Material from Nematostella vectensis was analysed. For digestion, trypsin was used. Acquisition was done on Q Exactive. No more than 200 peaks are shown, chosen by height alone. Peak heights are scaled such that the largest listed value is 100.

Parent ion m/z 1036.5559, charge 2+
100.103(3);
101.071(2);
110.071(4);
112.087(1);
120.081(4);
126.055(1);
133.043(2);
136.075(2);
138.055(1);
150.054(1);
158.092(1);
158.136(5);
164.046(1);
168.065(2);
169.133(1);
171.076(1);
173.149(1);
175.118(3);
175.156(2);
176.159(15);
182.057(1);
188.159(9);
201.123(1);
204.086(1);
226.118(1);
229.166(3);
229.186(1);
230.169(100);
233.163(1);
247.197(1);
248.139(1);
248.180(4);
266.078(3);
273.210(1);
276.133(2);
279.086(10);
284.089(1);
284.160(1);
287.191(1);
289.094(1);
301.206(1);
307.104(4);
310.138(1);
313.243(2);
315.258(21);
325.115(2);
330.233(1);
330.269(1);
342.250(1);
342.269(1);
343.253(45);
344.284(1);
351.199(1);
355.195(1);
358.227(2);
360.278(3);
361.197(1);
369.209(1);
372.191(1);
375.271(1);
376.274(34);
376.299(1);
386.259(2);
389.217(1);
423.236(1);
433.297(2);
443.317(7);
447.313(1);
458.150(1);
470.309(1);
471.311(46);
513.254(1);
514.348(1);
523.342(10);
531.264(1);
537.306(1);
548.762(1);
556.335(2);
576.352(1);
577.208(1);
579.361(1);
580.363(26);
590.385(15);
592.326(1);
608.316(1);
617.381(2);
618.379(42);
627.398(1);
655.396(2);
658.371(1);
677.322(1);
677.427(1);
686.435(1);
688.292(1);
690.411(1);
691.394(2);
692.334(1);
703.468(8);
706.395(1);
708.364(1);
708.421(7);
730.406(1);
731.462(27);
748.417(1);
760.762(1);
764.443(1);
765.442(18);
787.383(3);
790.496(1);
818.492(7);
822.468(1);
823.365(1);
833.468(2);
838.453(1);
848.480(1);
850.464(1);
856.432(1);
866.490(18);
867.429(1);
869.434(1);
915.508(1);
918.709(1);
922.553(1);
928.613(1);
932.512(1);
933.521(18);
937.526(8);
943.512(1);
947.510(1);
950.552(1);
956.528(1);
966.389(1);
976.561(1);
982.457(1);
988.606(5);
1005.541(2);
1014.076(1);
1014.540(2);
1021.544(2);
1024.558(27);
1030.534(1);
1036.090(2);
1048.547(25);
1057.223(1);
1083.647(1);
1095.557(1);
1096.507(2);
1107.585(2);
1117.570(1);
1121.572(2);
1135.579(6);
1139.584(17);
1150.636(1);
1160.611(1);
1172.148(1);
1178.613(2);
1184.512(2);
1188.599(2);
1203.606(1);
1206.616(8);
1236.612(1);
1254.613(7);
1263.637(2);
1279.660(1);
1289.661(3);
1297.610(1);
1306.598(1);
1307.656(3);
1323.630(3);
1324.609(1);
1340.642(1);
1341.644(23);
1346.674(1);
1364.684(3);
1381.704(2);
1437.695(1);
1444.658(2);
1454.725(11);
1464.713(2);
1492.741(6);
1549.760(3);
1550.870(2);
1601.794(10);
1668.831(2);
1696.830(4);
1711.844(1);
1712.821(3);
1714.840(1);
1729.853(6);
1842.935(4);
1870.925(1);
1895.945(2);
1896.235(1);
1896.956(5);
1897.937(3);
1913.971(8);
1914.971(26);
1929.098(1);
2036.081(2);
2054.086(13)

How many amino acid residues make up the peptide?
15 amino acid residues.

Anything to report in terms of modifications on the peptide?
Yes, list a TMT 6/10/11-plex tag on the N-terminus and a TMT 6/10/11-plex tag on K15.

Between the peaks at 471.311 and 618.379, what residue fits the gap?
Here the gap is 147.068, a match for phenylalanine (F) with its residue mass of 147.068.

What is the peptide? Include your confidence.
(+229.16)-LQFISDDSATGQGFK(+229.16)
Estimated probability: 99%
Also possible: n/a

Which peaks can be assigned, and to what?
376.274 -> y1 +K(+229.16), 523.342 -> y2 +F, 580.363 -> y3 +G, 708.421 -> y4 +Q, 765.442 -> y5 +G, 866.490 -> y6 +T, 937.526 -> y7 +A, 1024.558 -> y8 +S, 1139.584 -> y9 +D, 1254.613 -> y10 +D, 1341.644 -> y11 +S, 1454.725 -> y12 +I, 1601.794 -> y13 +F, 1729.853 -> y14 +Q, 343.253 -> b1 +(+229.16)-L, 471.311 -> b2 +Q, 618.379 -> b3 +F, 731.462 -> b4 +I, 818.492 -> b5 +S, 933.521 -> b6 +D, 1048.547 -> b7 +D, 1135.579 -> b8 +S, 1206.616 -> b9 +A, 1307.656 -> b10 +T, 1364.684 -> b11 +G, 1492.741 -> b12 +Q, 1549.760 -> b13 +G, 1696.830 -> b14 +F, 690.411 -> y4-18, 691.394 -> y4-17, 748.417 -> y5-17, 848.480 -> y6-18, 1121.572 -> y9-18, 1323.630 -> y11-18, 1324.609 -> y11-17, 1437.695 -> y12-17, 1711.844 -> y14-18, 1712.821 -> y14-17, 856.432 -> y14-18^2+, 915.508 -> b6-18, 1030.534 -> b7-18, 1117.570 -> b8-18, 1188.599 -> b9-18, 1289.661 -> b10-18, 1346.674 -> b11-18, 315.258 -> a1, 443.317 -> a2, 590.385 -> a3, 703.468 -> a4, 790.496 -> a5, 1107.585 -> a8, 1178.613 -> a9, 1279.660 -> a10, 1668.831 -> a14, 201.123 -> int IS, 248.139 -> int QF-28, 276.133 -> int QF, 389.217 -> int QFI, 101.071 -> Imm-Q, 120.081 -> Imm-F, 230.169 -> whole tag

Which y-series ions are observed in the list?
y1, y2, y3, y4, y5, y6, y7, y8, y9, y10, y11, y12, y13 and y14.

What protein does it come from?
CUB domain-containing protein (NEMVEDRAFT_v1g103168, A7S3E6), residues 237 to 251.

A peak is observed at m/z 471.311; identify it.
Peak at m/z 471.311, assigned b2: the first 2 residues (LQ), charge 1+.

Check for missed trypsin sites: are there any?
None were missed.